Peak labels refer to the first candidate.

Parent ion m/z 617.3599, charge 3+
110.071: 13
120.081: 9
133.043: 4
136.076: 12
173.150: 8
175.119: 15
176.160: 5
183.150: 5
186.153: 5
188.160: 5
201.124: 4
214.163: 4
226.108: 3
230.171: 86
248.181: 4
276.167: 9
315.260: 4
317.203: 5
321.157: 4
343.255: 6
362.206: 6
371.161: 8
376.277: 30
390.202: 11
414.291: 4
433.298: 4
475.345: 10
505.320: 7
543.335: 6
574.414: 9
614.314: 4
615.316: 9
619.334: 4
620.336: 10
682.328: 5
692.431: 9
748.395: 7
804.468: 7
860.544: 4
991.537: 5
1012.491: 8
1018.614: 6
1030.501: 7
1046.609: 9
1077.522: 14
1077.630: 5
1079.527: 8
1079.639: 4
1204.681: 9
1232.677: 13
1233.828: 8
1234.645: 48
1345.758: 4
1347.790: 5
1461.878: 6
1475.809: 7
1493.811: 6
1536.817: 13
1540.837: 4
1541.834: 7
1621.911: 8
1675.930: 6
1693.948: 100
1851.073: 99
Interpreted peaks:
mz,ion
376.28,y1 +K[TMT6plex]
505.32,y2 +E
804.47,y5 +GEI
1347.79,y8 +K[TMT6plex]GE
390.20,b1 +[TMT6plex]-C[Carbamidomethyl]
860.54,b3 +LK[TMT6plex]
1046.61,b5 +GE
1232.68,b7 +GE
1345.76,b8 +I
362.21,a1
1018.61,a5
1204.68,a7
133.04,immonium C(cam)
230.17,cleaved tag
Proposed peptides:
#1 [TMT6plex]-C[Carbamidomethyl]LK[TMT6plex]GEGEIEK[TMT6plex], very likely
Modified residues: a TMT 6/10/11-plex tag on the N-terminus, carbamidomethylation on C1, a TMT 6/10/11-plex tag on K3 and a TMT 6/10/11-plex tag on K10; Precursor error: -0.5 ppm; Taxon: Homo sapiens

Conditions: Sample from Homo sapiens. Conditions of this sample: strain: iPSC line with NKX2-1 GFP and SFTPC tdTomato reporters; material: iPSC-derived alveolar epithelial type 2 cells; genotype: doxycycline-inducible KRAS G12D in AAVS1; extract: whole proteome; tmt mix: doxycycline vs vehicle. Digestion of the proteins employed trypsin. Spectrometer: Q Exactive HF-X. Charge deconvolution was applied to those fragments whose charge was readable.